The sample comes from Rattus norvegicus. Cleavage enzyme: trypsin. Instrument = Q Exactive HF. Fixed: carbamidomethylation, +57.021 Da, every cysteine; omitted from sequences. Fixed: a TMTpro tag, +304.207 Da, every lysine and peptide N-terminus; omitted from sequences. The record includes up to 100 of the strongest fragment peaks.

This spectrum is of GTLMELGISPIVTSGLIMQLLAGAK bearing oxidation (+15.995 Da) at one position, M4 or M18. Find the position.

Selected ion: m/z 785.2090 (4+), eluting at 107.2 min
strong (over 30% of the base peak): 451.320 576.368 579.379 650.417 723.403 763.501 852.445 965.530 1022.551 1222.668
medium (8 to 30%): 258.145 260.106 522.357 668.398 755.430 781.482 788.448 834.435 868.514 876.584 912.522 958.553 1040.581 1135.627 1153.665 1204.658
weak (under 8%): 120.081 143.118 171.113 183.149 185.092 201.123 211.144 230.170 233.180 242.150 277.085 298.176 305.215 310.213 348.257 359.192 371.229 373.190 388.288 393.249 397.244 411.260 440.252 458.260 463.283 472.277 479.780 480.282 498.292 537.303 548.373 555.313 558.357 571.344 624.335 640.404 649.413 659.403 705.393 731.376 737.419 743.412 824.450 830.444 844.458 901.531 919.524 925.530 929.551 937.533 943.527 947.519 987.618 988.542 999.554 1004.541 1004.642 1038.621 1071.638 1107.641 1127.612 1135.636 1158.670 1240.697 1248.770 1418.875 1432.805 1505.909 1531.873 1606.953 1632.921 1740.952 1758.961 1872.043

The site that agrees with b4 at 723.403, b5 at 852.445 and b7 at 1022.551 is M4 and not M18. The modified site is M4, giving GTLM[Oxidation]ELGISPIVTSGLIMQLLAGAK.

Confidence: 99%
Annotated peaks: 451.320 (y1), 522.357 (y2), 579.379 (y3), 650.417 (y4), 763.501 (y5), 876.584 (y6), 1004.642 (y7), 1248.770 (y9), 1418.875 (y11), 1505.909 (y12), 1606.953 (y13), 463.283 (b2), 576.368 (b3), 723.403 (b4), 852.445 (b5), 965.530 (b6), 1022.551 (b7), 1135.636 (b8), 1222.668 (b9), 1432.805 (b11), 1531.873 (b12), 1632.921 (b13), 987.618 (y7-NH3), 558.357 (b3-H2O), 659.403 (b4-CH4SO), 705.393 (b4-H2O), 788.448 (b5-CH4SO), 834.435 (b5-H2O), 901.531 (b6-CH4SO), 947.519 (b6-H2O), 958.553 (b7-CH4SO), 1004.541 (b7-H2O), 1071.638 (b8-CH4SO), 1158.670 (b9-CH4SO), 1204.658 (b9-H2O), 1758.961 (b15-H2O), 1872.043 (b16-H2O), 548.373 (a3), 824.450 (a5), 937.533 (a6), 1107.641 (a8), 143.118 (int(LG-CO)), 171.113 (int(LG)), 183.149 (int(PI-CO)), 185.092 (int(SP)), 201.123 (int(IS)), 211.144 (int(PI)), 242.150 (int(QL)), 258.145 (int(GIS)), 260.106 (int(MQ)), 277.085 (int(M[Oxidation]E)), 298.176 (int(ISP)), 310.213 (int(PIV)), 359.192 (int(TSGL)), 371.229 (int(LGIS)), 373.190 (int(IMQ)), 397.244 (int(SPIV)), 411.260 (int(ISPI)), 498.292 (int(PIVTS)), 555.313 (int(PIVTSG)), 305.215 (intact tag)